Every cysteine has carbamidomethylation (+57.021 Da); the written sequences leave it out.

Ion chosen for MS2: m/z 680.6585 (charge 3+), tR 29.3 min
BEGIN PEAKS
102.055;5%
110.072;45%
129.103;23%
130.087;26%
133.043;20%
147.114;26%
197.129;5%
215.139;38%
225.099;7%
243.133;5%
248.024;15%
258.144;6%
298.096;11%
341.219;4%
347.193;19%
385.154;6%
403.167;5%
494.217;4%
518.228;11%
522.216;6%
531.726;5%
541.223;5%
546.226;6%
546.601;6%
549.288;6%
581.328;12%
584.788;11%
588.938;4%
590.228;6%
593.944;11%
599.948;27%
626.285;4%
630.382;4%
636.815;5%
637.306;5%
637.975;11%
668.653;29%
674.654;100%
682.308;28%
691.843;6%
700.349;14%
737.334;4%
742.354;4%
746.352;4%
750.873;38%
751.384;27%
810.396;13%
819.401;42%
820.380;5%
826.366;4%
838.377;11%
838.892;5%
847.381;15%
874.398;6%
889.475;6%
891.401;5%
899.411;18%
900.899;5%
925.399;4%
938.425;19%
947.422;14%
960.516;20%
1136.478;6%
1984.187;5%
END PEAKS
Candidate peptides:
1. ELCHTQSSHASLRADAEK 99%
Mods: only the fixed ones
Calculated mass: 2038.9491 Da
Share of listed intensity explained: 71%
Bonds covered: 9 of 17
Protein: Ribosome-binding protein 1 (RRBP1, Q9P2E9)
Protein positions: 890-907
Species: Homo sapiens
Residues whose order the peaks leave open: E1-L2, Q6-S8, S11-D15, A16-E17
Peaks accounted for: 147.11 (y1) | 347.19 (y3) | 889.48 (y8) | 960.52 (y9) | 549.29 (y10^2) | 700.35 (y13^2) | 750.87 (y14^2) | 819.40 (y15^2) | 546.60 (y15^3) | 899.41 (y16^2) | 599.95 (y16^3) | 243.13 (b2) | 403.17 (b3) | 847.38 (b15^2) | 947.42 (b17^2) | 129.10 (y1-H2O) | 130.09 (y1-NH3) | 258.14 (y2-H2O) | 691.84 (y13-NH3^2) | 742.35 (y14-NH3^2) | 810.40 (y15-H2O^2) | 385.15 (b3-H2O) | 522.22 (b4-H2O) | 531.73 (b9-H2O^2) | 838.38 (b15-H2O^2) | 874.40 (b16-NH3^2) | 938.43 (b17-H2O^2) | 102.06 (a1) | 215.14 (a2) | 674.65 (p-H2O^3) | 225.10 (internal-SH) | 298.10 (internal-CH) | 110.07 (immonium H) | 133.04 (immonium C(cam))

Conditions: Sample: Homo sapiens. Peptides were generated by digestion with trypsin. Acquired with HCD fragmentation.